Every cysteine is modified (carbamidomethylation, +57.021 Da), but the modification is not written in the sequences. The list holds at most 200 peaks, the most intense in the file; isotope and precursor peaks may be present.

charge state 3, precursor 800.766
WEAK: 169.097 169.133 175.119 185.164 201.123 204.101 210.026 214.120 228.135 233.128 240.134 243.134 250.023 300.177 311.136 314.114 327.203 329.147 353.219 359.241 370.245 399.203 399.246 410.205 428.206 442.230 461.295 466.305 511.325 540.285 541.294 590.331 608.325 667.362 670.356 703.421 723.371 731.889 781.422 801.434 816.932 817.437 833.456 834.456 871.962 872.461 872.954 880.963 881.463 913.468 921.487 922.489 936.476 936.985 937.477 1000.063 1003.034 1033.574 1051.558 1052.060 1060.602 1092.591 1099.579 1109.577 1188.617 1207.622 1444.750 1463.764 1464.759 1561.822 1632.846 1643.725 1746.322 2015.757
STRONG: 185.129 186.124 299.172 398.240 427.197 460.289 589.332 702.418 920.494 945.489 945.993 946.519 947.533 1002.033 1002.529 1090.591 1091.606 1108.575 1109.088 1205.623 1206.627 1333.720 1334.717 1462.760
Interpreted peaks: y1 = 175.12, b2 = 185.13, int. NV-CO = 186.12, int. LS = 201.12, int. NV = 214.12, int. LN = 228.14, int. IE = 243.13, b3 = 299.17, b3 isotope = 300.18, int. EQA-H2O = 311.14, int. LNV = 327.20, int. EQA = 329.15, y3 = 359.24, a4 = 370.25, b4 = 398.24, b4 isotope = 399.25, int. IEQA = 442.23, y4 = 460.29, y4 isotope = 461.30, b5 = 511.33, y5 = 589.33, y5 isotope = 590.33, y12²⁺ = 667.36, y6 = 702.42, y6 isotope = 703.42, y13-NH3²⁺ = 723.37, y13²⁺ = 731.89, y14²⁺ = 781.42, y15²⁺ = 816.93, y15²⁺ isotope = 817.44, y7 = 833.46, y7 isotope = 834.46, y16-H2O²⁺ = 871.96, y16-NH3²⁺ = 872.46, y16²⁺ = 880.96, y16²⁺ isotope = 881.46, y8 = 920.49, y17-H2O²⁺ = 936.48, y17-H2O²⁺ isotope = 936.99, y17²⁺ = 945.49, y17²⁺ isotope = 945.99, y18²⁺ = 1002.03, y18²⁺ isotope = 1002.53, y18²⁺ 2nd isotope = 1003.03, y9 = 1033.57, y19²⁺ = 1051.56, y19²⁺ isotope = 1052.06, y10 = 1090.59, y20-H2O²⁺ = 1099.58, y20²⁺ = 1108.58, y11 = 1205.62, y11 isotope = 1206.63, y11 2nd isotope = 1207.62, y12 = 1333.72, y12 isotope = 1334.72, y13-H2O = 1444.75, y13 = 1462.76, y13 isotope = 1463.76, y13 2nd isotope = 1464.76, y14 = 1561.82
Top candidate: ALNVIEQAVEKN[Deamidated]GLSMLETALR
Match confidence: firm, 99%
Formula: C103H178N28O35S
Backbone bonds with an ion: 19 of 21
Measured neutral mass: 2399.276 Da
Residues whose order the peaks leave open: A1-L2, A20-L21

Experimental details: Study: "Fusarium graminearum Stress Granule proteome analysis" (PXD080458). Organism: Fusarium graminearum. Stress granule-enriched fraction separated by SDS-PAGE; bands excised and trypsin digested; EASY-nLC-1000 with PepMap C18, 90 min gradient; Q Exactive, positive mode, data-dependent top-10 HCD. The sample: extract: stress granule-enriched fraction. Cleavage enzyme: trypsin. Spectra from Q Exactive.